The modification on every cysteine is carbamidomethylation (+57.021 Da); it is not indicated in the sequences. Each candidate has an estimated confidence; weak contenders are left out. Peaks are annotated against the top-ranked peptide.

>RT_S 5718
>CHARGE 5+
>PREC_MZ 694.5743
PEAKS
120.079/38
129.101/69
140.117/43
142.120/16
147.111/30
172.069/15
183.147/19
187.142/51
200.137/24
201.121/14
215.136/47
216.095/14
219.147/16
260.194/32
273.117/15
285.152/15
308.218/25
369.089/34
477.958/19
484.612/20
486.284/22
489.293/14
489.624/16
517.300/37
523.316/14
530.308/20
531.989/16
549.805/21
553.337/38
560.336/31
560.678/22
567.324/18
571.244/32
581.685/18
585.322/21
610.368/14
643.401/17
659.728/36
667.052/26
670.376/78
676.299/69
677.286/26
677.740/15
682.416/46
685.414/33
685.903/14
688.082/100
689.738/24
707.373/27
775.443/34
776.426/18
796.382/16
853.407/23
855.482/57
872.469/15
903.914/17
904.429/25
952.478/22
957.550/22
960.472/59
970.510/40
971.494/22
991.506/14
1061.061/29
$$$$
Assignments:
  147.111 y1 +K
  260.194 y2 +L
  187.142 y3++ +I
  643.401 y6 +QAA
  855.482 y8 +PD
  970.510 y9 +D
  549.805 y10++ +K
  585.322 y11++ +A
  670.376 y13++ +GL
  775.443 y15++ +PL
  517.300 y15+++
  707.373 y21+++
  215.136 b2 +IT
  960.472 b18++
  129.101 y1-H2O
  273.117 TNG internal
  285.152 NGL internal
  571.244 PGGPFD internal
  120.079 imm F
Peptide call: ITNGLDLEDKLHPGGPFDPLGLAKDPDQAAILK
P(correct): 0.90
Calculated monoisotopic mass: 3467.8300 Da
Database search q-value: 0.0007
Observed mass: 3467.835 Da

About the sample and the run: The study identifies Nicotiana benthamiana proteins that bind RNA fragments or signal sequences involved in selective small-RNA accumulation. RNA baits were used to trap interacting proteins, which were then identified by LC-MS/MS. Protein cleavage by trypsin. Which instrument and fragmentation? Orbitrap Exploris 480 and HCD.